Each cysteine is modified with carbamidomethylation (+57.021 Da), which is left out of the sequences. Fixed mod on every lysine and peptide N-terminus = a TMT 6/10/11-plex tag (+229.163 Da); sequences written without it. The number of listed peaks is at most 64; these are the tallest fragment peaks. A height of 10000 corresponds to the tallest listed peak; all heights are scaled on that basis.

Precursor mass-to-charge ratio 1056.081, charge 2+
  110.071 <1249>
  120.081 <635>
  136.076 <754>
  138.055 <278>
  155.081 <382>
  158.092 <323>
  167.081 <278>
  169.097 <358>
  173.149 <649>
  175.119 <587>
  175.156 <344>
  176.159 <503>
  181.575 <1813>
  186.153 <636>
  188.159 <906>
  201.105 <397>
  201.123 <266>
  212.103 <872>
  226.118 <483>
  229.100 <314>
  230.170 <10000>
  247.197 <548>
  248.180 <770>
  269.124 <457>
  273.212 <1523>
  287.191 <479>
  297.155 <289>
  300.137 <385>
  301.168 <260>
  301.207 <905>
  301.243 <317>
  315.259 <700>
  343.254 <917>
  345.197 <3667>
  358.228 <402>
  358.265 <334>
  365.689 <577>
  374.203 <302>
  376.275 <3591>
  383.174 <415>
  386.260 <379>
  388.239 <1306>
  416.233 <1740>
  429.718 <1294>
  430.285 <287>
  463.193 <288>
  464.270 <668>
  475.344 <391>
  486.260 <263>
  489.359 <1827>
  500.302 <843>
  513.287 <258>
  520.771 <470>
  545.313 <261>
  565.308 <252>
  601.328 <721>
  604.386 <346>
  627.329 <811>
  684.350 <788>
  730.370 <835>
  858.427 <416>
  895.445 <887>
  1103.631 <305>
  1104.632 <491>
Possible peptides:
1) DAPNGPNLPMATVDIK (prob. 99%)
PTMs: only the fixed ones | Matched intensity: 49% | Backbone bonds with an ion: 10 of 15 | Source protein: Actin nucleation-promoting factor WASL (Wasl, Q91YD9) | Protein positions: 147-162 | Protein's organism: Mus musculus | Observed mass: 2110.147 Da | Residues the ladder does not order: P6-N7, P9-V13
Fragment assignments:
| m/z | ion |
|---|---|
| 230.170 | tag ion |
| 269.124 | internal PNG |
| 300.137 | internal PMA |
| 345.197 | b1+ |
| 358.265 | y1-H2O+ |
| 376.275 | y1+ |
| 388.239 | a2+ |
| 416.233 | b2+ |
| 489.359 | y2+ |
| 513.287 | b3+ |
| 604.386 | y3+ |
| 627.329 | b4+ |
| 684.350 | b5+ |
| 895.445 | b7+ |
| 1103.631 | y8+ |

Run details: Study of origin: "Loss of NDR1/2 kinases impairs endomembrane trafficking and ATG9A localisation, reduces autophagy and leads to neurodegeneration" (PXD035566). Sample source (organism): Mus musculus. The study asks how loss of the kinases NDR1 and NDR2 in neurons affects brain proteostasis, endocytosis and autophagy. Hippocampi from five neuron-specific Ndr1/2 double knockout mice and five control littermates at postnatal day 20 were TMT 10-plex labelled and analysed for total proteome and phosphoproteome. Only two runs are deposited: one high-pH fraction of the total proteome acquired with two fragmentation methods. Experimental condition: strain: C57BL/6J background; material: hippocampus; time: postnatal day 20; extract: total proteome (phospho-enrichment flow-through), high-pH reversed-phase fraction; tmt mix: 5 control and 5 Ndr1/2 double knockout hippocampi; fraction: high-pH fraction 4. Proteolytic enzyme: trypsin. How were the spectra acquired? On Orbitrap Eclipse, using HCD.